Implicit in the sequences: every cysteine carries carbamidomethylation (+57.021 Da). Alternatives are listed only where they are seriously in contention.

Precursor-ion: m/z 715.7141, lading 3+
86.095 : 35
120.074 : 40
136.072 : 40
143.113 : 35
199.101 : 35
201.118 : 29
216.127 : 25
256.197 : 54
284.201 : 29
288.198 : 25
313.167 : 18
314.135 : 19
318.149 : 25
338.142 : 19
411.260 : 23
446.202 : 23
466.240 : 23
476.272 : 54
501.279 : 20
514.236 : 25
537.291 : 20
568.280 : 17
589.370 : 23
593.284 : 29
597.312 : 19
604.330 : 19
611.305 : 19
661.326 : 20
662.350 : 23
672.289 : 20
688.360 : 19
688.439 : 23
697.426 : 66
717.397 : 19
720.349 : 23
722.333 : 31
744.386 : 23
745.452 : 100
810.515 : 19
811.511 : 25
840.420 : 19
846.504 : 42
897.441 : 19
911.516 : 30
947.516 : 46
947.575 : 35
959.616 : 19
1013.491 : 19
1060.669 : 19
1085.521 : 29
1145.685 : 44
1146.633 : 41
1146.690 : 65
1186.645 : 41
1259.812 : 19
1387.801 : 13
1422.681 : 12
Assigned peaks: 86.095 -> imm(L/I), 288.198 -> y_2, 314.135 -> internal-PTD, 589.370 -> y_5, 611.305 -> internal-PPTDVT, 688.439 -> y_6, 722.333 -> b_7-H2O, 745.452 -> y_7, 846.504 -> y_8, 911.516 -> y_17^2+, 947.575 -> y_9, 1085.521 -> b_10, 1387.801 -> y_13-H2O
Peptide call: EPPTDVTPTFLTTGVLSTLR
Estimated confidence: 0.90
Other candidates: none in contention
Modified residues: none | Formula: C96H157N23O32 | Calculated mass: 2144.1365 Da | Precursor error: -7.5 ppm | Matched intensity: 25% | Bonds covered: 8 of 19 | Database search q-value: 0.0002 | Protein match: GMP synthase [glutamine-hydrolyzing] (GMPS, P49915) | Species: Homo sapiens

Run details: This one is from Homo sapiens. Sample details: strain: 585A1 induced pluripotent stem cell line; material: cells. Cleavage enzyme: trypsin. Acquisition instrument: TripleTOF 5600.